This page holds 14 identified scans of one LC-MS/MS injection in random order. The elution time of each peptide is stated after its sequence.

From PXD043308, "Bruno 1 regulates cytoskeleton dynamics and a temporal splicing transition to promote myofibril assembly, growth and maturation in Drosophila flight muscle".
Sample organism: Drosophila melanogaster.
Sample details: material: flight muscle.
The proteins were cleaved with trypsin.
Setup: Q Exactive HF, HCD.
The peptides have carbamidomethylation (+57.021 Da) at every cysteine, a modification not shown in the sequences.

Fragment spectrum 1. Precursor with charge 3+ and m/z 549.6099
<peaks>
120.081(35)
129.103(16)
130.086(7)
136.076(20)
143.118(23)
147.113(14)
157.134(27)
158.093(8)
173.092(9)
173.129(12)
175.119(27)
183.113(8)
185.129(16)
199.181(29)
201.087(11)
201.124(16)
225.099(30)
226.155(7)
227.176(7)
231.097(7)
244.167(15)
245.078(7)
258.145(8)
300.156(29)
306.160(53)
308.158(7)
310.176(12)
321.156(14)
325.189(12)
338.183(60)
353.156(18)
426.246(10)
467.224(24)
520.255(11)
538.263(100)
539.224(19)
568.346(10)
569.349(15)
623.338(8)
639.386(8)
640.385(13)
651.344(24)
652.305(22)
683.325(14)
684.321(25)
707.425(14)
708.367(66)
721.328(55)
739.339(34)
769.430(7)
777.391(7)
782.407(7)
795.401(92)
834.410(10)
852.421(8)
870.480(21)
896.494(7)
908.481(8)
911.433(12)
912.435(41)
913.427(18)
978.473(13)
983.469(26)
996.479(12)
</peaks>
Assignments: {"538.263": "y4", "795.401": "y7", "708.367": "y6", "338.183": "y2", "721.328": "b7-H2O", "739.339": "b7", "225.099": "b2", "300.156": "int. GEL", "175.119": "y1", "157.134": "int. IA-CO", "467.224": "y3", "651.344": "y5", "652.305": "b6", "136.076": "Imm-Y", "539.224": "b5", "353.156": "b3", "201.124": "int. LS", "185.129": "int. IA", "321.156": "y2-NH3", "978.473": "b10-H2O", "173.129": "int. LS-CO", "996.479": "b10", "201.087": "int. AE", "520.255": "y4-H2O", "834.410": "b8-H2O", "173.092": "int. AE-CO", "852.421": "b8", "908.481": "y8", "258.145": "int. LSG", "158.093": "y1-NH3", "183.113": "int. LS-H2O", "777.391": "y7-H2O"}
Top candidate: SHQGELSLSGIAEYR 99%
Retention time: 51.1 min

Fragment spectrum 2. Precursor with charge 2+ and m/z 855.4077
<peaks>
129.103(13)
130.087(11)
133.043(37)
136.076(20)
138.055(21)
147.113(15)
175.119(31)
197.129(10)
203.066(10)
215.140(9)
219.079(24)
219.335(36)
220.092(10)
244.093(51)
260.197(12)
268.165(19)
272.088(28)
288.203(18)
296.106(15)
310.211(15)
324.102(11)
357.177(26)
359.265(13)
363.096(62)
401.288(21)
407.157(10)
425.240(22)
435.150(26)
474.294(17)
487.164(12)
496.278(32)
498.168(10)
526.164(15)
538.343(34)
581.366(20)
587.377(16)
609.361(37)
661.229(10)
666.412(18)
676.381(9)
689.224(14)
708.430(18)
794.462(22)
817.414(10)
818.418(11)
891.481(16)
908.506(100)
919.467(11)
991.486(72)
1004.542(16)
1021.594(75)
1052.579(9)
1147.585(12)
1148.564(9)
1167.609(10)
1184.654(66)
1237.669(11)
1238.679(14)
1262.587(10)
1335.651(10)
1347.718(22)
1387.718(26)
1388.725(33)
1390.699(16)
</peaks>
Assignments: {"908.506": "y7", "1021.594": "y8", "1184.654": "y9", "363.096": "b3", "133.043": "Imm-C(cam)", "538.343": "y4", "175.119": "y1", "794.462": "y6", "1347.718": "y10", "401.288": "y3", "136.076": "Imm-Y", "666.412": "y5", "288.203": "y2", "891.481": "y7-NH3", "526.164": "b4", "689.224": "b5", "487.164": "int. CYY", "498.168": "a4", "203.066": "b2", "661.229": "a5"}
Top candidate: SDCYYINQQHLLR 99%
Retention time: 47.5 min

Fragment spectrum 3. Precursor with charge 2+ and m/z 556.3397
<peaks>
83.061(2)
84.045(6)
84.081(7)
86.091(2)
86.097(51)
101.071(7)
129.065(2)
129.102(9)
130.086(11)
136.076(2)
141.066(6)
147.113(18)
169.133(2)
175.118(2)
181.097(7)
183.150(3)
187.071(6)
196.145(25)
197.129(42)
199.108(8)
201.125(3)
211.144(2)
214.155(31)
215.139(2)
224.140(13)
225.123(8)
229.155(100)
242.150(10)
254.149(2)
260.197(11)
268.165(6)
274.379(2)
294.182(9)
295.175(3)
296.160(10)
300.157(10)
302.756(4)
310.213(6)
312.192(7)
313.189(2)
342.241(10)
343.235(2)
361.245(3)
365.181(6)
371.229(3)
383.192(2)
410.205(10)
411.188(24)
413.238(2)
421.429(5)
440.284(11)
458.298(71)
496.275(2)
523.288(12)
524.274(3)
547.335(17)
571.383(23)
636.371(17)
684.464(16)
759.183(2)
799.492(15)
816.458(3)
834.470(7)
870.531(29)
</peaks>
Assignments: {"458.298": "y4", "86.097": "Imm-L/I", "197.129": "int. TI-H2O", "214.155": "a2", "870.531": "y8", "411.188": "b4-NH3", "571.383": "y5", "147.113": "y1", "547.335": "precursor-H2O++", "636.371": "b6-H2O", "684.464": "y6", "799.492": "y7", "224.140": "b2-H2O", "523.288": "b5-H2O", "260.197": "y2", "440.284": "y4-H2O", "130.086": "y1-NH3", "296.160": "b3-NH3", "242.150": "b2", "300.157": "int. LAD", "410.205": "b4-H2O", "294.182": "int. LPT-H2O", "129.102": "y1-H2O", "199.108": "int. PT", "225.123": "b2-NH3", "84.081": "Imm-K-NH3", "181.097": "int. PT-H2O", "312.192": "int. LPT", "101.071": "a1", "834.470": "b8-H2O", "187.071": "int. AD", "84.045": "Imm-Q-NH3", "361.245": "y3", "295.175": "b3-H2O", "183.150": "int. LP-CO", "524.274": "b5-NH3", "215.139": "int. TI", "313.189": "b3", "343.235": "y3-H2O", "413.238": "int. LADL", "211.144": "int. LP"}
Top candidate: QLADLLPTIK 99%
Retention time: 61.5 min

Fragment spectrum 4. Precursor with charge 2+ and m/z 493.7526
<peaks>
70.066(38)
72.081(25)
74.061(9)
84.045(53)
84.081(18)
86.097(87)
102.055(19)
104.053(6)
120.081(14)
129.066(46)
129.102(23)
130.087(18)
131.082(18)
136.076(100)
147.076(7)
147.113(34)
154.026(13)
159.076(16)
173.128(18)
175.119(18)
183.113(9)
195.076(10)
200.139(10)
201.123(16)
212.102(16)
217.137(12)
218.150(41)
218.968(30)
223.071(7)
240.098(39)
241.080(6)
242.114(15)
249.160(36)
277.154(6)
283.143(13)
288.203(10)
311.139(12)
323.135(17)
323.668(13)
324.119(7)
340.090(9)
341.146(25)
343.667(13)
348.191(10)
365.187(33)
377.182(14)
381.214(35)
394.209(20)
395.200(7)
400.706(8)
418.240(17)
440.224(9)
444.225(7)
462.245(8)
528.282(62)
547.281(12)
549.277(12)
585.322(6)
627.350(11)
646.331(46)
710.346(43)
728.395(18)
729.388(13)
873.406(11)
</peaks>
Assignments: {"136.076": "Imm-Y", "86.097": "Imm-L/I", "84.045": "Imm-E-H2O", "710.346": "y6", "249.160": "a2", "72.081": "Imm-V", "102.055": "Imm-E", "175.119": "y1", "418.240": "y4", "547.281": "y5", "873.406": "y7", "277.154": "b2"}
Top candidate: IYYEGSVR 90%
Looks chimeric with: EQTVFYAK (2+, m/z 493.25): y1 147.113, y2 218.150, y3 381.214, y4 528.282, y5 627.350, y6 728.395
Retention time: 37.3 min

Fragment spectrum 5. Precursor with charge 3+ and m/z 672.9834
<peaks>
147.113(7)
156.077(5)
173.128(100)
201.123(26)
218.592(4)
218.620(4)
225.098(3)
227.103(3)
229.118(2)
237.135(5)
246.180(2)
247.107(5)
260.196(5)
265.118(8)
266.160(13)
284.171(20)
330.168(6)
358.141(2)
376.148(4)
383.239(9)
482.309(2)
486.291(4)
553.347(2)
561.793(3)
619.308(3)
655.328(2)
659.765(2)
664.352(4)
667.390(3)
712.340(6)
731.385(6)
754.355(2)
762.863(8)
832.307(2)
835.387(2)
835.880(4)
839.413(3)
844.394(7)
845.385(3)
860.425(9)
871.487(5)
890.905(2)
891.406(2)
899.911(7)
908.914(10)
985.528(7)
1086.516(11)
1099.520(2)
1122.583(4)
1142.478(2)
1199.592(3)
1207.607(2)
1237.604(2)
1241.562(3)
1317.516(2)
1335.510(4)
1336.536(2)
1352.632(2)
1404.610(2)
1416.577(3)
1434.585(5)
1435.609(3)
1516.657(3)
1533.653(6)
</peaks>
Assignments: {"173.128": "a2", "201.123": "b2", "284.171": "y2", "266.160": "y2-H2O", "908.914": "y16++", "383.239": "y3", "265.118": "int. YT", "762.863": "y14++", "844.394": "y15++", "147.113": "y1", "899.911": "y16-H2O++", "985.528": "y9", "330.168": "b3", "712.340": "y13++", "237.135": "int. VH", "871.487": "y8", "247.107": "int. YT-H2O", "835.880": "y15-NH3++", "1122.583": "y10", "667.390": "y6", "619.308": "y11++", "561.793": "y10++", "835.387": "y15-H2O++", "1237.604": "y11", "482.309": "y4", "229.118": "int. VE", "553.347": "y5", "754.355": "y14-NH3++", "1352.632": "y12"}
Top candidate: TVEYTADDHNGFNAVVHK 99%
Retention time: 42.3 min

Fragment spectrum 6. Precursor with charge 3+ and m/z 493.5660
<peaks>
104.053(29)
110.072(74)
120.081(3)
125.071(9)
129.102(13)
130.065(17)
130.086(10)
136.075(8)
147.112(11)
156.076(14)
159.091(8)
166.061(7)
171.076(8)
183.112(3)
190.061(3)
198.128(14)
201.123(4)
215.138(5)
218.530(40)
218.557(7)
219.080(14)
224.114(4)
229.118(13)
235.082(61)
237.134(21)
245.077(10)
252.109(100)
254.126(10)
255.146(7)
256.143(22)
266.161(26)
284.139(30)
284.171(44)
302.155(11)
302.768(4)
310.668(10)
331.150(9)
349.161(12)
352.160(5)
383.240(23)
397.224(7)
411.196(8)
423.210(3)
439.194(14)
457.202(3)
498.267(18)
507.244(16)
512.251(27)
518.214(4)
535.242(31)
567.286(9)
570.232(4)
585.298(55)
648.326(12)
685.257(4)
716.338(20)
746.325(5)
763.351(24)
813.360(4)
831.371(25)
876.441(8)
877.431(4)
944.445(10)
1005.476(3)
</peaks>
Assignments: {"252.109": "b2", "110.072": "Imm-H", "235.082": "b2-NH3", "585.298": "y5", "284.171": "y2", "535.242": "b4", "284.139": "int. PW", "104.053": "Imm-M", "512.251": "int. PWLD", "266.161": "y2-H2O", "831.371": "y7", "763.351": "b6", "383.240": "y3", "256.143": "int. PW-CO", "237.134": "int. VH", "716.338": "y6", "498.267": "y4", "507.244": "a4", "219.080": "int. MS", "439.194": "int. SDVH", "229.118": "int. LD", "129.102": "y1-H2O", "648.326": "b5", "349.161": "b3", "147.112": "y1", "130.086": "y1-NH3", "944.445": "y8", "331.150": "b3-H2O", "567.286": "y5-H2O", "159.091": "Imm-W", "397.224": "int. PWL", "746.325": "b6-NH3", "352.160": "int. DVH", "518.214": "b4-NH3", "813.360": "y7-H2O", "224.114": "a2", "201.123": "int. LD-CO"}
Top candidate: NHPWLDMSDVHK 99%
Retention time: 44.6 min

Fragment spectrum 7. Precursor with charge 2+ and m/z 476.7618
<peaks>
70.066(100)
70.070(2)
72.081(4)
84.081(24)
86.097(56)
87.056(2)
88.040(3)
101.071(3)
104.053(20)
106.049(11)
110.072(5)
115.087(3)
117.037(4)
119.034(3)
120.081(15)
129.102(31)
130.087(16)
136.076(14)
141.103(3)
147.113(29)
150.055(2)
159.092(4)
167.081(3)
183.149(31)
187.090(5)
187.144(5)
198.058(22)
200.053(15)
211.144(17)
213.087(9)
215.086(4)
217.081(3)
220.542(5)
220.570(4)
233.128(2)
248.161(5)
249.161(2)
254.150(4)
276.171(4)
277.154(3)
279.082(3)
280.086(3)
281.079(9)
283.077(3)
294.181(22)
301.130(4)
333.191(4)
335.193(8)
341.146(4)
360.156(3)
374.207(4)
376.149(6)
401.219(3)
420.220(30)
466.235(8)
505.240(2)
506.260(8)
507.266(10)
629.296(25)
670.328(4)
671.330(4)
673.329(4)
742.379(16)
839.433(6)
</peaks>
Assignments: {"70.066": "Imm-P", "86.097": "Imm-L/I", "183.149": "a2", "129.102": "y1-H2O", "420.220": "y7++", "147.113": "y1", "629.296": "y5", "84.081": "Imm-K-NH3", "104.053": "Imm-M", "211.144": "b2", "742.379": "y6", "130.087": "y1-NH3", "136.076": "Imm-Y", "335.193": "y3", "466.235": "y4", "839.433": "y7", "248.161": "y2", "374.207": "int. PLY", "277.154": "int. LY", "249.161": "int. LY-CO"}
Top candidate: LPLYMSTK 99%
Retention time: 45.1 min

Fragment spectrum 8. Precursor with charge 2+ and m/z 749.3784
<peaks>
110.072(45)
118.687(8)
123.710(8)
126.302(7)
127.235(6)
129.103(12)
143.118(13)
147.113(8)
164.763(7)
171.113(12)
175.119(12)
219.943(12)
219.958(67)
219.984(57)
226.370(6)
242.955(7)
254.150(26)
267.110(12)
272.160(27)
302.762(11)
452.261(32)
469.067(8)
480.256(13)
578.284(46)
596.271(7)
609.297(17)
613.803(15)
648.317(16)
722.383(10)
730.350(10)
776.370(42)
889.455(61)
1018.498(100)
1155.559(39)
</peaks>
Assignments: {"1018.498": "y8", "889.455": "y7", "578.284": "y9++", "110.072": "Imm-H", "776.370": "y6", "1155.559": "y9", "452.261": "a5", "272.160": "b3", "254.150": "b3-H2O", "609.297": "b6", "648.317": "y5", "613.803": "y10++", "143.118": "a2", "480.256": "b5", "267.110": "int. HE", "171.113": "b2", "175.119": "y1", "722.383": "b7"}
Top candidate: GLTAHEIQLACER 99%
Retention time: 42.9 min

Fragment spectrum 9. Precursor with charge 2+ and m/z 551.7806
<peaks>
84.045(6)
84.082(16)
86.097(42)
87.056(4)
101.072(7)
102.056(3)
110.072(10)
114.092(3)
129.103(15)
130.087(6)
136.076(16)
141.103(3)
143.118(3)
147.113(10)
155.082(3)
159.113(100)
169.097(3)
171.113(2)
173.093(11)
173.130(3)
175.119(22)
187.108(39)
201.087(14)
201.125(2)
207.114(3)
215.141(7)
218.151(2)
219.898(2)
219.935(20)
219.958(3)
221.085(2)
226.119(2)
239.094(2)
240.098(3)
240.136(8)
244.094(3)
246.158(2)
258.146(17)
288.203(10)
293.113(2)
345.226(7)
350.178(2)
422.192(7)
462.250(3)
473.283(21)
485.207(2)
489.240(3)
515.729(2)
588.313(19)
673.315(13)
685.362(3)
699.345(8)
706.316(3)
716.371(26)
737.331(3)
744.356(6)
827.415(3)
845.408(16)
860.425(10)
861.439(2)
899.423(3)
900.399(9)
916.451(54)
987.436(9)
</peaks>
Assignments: {"159.113": "a2", "916.451": "y8", "86.097": "Imm-L/I", "187.108": "b2", "716.371": "y6", "175.119": "y1", "473.283": "y4", "588.313": "y5", "258.146": "b3", "845.408": "y7", "201.087": "int. AE", "173.093": "int. AE-CO", "288.203": "y2", "699.345": "y6-NH3", "240.136": "b3-H2O", "345.226": "y3", "101.072": "Imm-Q", "84.045": "Imm-E-H2O", "169.097": "b2-H2O", "899.423": "y8-NH3", "102.056": "Imm-E", "143.118": "int. VA-CO", "244.094": "int. QD", "350.178": "y6-NH3++", "171.113": "int. VA"}
Top candidate: SVAEQDQGLR 99%
Retention time: 29.8 min

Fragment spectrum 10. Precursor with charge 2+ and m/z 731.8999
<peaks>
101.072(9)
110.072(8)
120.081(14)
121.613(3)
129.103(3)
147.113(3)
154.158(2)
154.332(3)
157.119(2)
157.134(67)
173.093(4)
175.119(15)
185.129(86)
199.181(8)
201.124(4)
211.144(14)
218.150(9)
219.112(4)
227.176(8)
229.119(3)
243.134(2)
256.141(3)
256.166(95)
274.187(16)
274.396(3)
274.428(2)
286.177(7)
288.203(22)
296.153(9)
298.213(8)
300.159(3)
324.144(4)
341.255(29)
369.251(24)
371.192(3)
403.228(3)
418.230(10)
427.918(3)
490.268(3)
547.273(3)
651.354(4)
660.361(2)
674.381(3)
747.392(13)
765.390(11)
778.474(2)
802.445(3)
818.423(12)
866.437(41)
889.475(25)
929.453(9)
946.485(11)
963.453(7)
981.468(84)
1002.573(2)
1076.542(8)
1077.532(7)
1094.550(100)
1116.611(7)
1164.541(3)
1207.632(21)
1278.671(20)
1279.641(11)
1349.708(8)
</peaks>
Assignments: {"1094.550": "y9", "256.166": "b3", "185.129": "b2", "981.468": "y8", "157.134": "a2", "866.437": "y7", "341.255": "a4", "369.251": "b4", "1207.632": "y10", "1278.671": "y11", "274.187": "y2", "175.119": "y1", "120.081": "Imm-F", "765.390": "y6", "1076.542": "y9-H2O", "1349.708": "y12", "199.181": "int. IL-CO", "298.213": "int. AIL", "227.176": "int. IL", "963.453": "y8-H2O", "1077.532": "y9-NH3", "651.354": "y5", "201.124": "int. LD-CO", "403.228": "y3", "229.119": "int. LD"}
Top candidate: IAAILDTNTFEVR 99%
Looks chimeric with: ALDSMQASLEAEAK (2+, m/z 732.36): y1 147.113, y2 218.150, y4 418.230, y5 547.273, y6 660.361, y7 747.392, y8 818.423, y9 946.485
Retention time: 60.5 min

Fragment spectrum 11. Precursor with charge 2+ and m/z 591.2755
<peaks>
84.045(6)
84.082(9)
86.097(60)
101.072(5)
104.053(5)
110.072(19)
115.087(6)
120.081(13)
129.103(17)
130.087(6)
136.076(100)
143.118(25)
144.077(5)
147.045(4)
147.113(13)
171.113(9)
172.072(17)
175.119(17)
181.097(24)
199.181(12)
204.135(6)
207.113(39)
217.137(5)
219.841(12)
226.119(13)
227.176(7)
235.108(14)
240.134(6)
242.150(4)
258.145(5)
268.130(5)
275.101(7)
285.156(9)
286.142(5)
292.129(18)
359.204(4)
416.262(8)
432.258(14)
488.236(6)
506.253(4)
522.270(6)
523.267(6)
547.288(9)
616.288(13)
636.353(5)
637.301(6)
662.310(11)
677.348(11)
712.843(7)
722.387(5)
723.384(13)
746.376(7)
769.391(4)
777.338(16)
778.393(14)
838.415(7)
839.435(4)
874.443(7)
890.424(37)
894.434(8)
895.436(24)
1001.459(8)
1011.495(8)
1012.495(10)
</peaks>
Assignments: {"136.076": "Imm-Y", "86.097": "Imm-L/I", "890.424": "y8", "292.129": "b2", "175.119": "y1", "777.338": "y7", "432.258": "y4", "662.310": "y6", "547.288": "y5", "1001.459": "y9-NH3", "275.101": "b2-NH3", "84.045": "Imm-Q-NH3", "240.134": "int. ASV-H2O", "101.072": "Imm-Q", "258.145": "int. ASV"}
Top candidate: YQLDDDASVR 99%
Retention time: 44.4 min

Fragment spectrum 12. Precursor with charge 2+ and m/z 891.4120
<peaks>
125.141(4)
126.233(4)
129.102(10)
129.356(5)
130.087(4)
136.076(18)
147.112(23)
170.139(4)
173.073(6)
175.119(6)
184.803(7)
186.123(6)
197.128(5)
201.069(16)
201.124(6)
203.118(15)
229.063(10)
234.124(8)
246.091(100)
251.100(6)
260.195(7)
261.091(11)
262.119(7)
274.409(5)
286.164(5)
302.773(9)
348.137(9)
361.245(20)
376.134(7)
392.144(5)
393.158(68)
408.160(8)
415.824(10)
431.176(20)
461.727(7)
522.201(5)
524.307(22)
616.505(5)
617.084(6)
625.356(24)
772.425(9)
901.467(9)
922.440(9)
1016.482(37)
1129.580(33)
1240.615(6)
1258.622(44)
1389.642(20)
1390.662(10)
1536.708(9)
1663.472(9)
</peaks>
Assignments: {"246.091": "b2", "393.158": "b3", "1258.622": "y10", "1016.482": "y8", "1129.580": "y9", "625.356": "y5", "147.112": "y1", "524.307": "y4", "1389.642": "y11", "361.245": "y3", "136.076": "Imm-Y", "261.091": "int. ME", "129.102": "y1-H2O", "229.063": "b2-NH3", "772.425": "y6", "901.467": "y7", "1536.708": "y12", "234.124": "int. NF-CO", "408.160": "int. FME", "376.134": "b3-NH3", "260.195": "y2", "262.119": "int. NF", "1240.615": "y10-H2O", "392.144": "int. DEF", "522.201": "int. NFME", "130.087": "y1-NH3"}
Top candidate: MNFMEIDEFTYTLK 99%
Retention time: 75.8 min

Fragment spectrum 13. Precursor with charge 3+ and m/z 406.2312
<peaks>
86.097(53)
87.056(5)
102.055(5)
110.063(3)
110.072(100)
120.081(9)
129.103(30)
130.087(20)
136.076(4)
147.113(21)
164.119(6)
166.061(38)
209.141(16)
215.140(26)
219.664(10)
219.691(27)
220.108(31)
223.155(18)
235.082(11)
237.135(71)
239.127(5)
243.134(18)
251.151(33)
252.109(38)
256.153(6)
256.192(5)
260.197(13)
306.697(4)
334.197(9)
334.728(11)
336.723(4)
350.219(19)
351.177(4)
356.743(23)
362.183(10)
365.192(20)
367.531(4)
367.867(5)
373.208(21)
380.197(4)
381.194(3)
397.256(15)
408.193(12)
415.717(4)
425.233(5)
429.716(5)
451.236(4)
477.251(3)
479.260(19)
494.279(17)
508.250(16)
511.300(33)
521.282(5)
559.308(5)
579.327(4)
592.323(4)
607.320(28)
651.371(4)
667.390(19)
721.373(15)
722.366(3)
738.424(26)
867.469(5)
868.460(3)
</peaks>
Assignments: {"110.072": "Imm-H", "237.135": "b2", "86.097": "Imm-L/I", "252.109": "int. NH", "511.300": "y4", "251.151": "int. HL", "129.103": "y1-H2O", "607.320": "b6", "738.424": "y7", "215.140": "int. LE-CO", "147.113": "y1", "373.208": "y10+++", "130.087": "y1-NH3", "365.192": "int. NHI", "667.390": "y6", "350.219": "b3", "479.260": "b4", "223.155": "int. HL-CO", "243.134": "int. LE", "209.141": "a2", "397.256": "y3", "260.197": "y2", "334.197": "y6++", "256.153": "y4++", "559.308": "y10++", "87.056": "Imm-N", "102.055": "Imm-E", "867.469": "y8", "425.233": "y8-H2O++", "579.327": "a6", "351.177": "int. VNH"}
Top candidate: VHLEAGVNHIK 99%
Retention time: 32.1 min

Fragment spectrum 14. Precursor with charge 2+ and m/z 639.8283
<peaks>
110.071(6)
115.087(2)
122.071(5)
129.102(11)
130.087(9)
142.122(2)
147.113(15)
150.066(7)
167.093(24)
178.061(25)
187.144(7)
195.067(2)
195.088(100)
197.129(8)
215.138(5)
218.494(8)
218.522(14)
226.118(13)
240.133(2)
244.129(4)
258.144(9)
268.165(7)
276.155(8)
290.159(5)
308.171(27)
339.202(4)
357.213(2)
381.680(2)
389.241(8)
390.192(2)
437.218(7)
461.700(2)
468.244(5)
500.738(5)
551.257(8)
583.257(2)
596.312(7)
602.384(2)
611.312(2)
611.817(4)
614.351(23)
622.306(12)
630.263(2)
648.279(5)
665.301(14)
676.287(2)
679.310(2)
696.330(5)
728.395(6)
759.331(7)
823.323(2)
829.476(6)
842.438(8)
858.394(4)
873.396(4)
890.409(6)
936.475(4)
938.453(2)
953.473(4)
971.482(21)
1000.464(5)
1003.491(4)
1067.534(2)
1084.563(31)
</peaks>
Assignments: {"195.088": "b2", "1084.563": "y9", "308.171": "b3", "167.093": "a2", "614.351": "y5", "971.482": "y8", "147.113": "y1", "665.301": "b6", "226.118": "int. PQ", "129.102": "y1-H2O", "130.087": "y1-NH3", "258.144": "y2-H2O", "276.155": "y2", "842.438": "y7", "551.257": "b5", "389.241": "y3", "437.218": "b4", "110.071": "Imm-H", "890.409": "b8", "728.395": "y6", "468.244": "int. PQLE", "290.159": "b3-H2O", "648.279": "b6-NH3", "339.202": "int. PQL", "953.473": "y8-H2O", "1003.491": "b9", "381.680": "b7++", "1067.534": "y9-NH3", "611.312": "y10++"}
Top candidate: GHLENNPQLEK 99%
Retention time: 28.7 min